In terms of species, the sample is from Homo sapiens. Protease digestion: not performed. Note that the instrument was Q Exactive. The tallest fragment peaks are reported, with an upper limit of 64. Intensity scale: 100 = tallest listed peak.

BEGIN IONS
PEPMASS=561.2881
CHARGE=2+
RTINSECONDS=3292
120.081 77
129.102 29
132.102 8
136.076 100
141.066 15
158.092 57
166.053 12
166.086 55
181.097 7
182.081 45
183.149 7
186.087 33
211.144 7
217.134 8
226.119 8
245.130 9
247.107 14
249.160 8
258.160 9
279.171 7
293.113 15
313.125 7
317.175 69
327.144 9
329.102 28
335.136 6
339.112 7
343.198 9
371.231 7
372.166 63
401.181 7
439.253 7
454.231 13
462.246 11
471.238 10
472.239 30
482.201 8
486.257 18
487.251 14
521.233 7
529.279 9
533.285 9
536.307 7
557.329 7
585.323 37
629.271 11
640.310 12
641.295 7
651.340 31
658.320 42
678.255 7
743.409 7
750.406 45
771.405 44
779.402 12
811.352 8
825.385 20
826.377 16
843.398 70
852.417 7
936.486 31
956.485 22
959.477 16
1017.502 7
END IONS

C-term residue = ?
Phenylalanine, i.e. F.

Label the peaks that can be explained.
m/z 166.086: y1 +F
m/z 279.171: y2 +I
m/z 536.307: y4 +KE
m/z 651.340: y5 +D
m/z 750.406: y6 +V
m/z 936.486: y7 +W
m/z 186.087: b2 +NA
m/z 372.166: b3 +W
m/z 471.238: b4 +V
m/z 843.398: b7 +DKE
m/z 956.485: b8 +I
m/z 825.385: b7-H2O
m/z 826.377: b7-NH3
m/z 158.092: a2
m/z 343.198: int(VDK)
m/z 371.231: int(KEI)
m/z 401.181: int(WVD)
m/z 472.239: int(VDKE)
m/z 486.257: int(DKEI)
m/z 529.279: int(WVDK)
m/z 120.081: imm. F

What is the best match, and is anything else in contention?
NAWVDKEIF 0.99

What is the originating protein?
Jerky protein homolog (JRK, O75564), residues 259 to 267.

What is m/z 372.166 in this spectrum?
It is b3 at m/z 372.166: the first 3 residues (NAW), charge 1+.

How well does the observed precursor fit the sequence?
With a calculated m/z of 561.2849, the error comes to +5.6 ppm.

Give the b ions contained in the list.
b2, b3, b4, b7 and b8.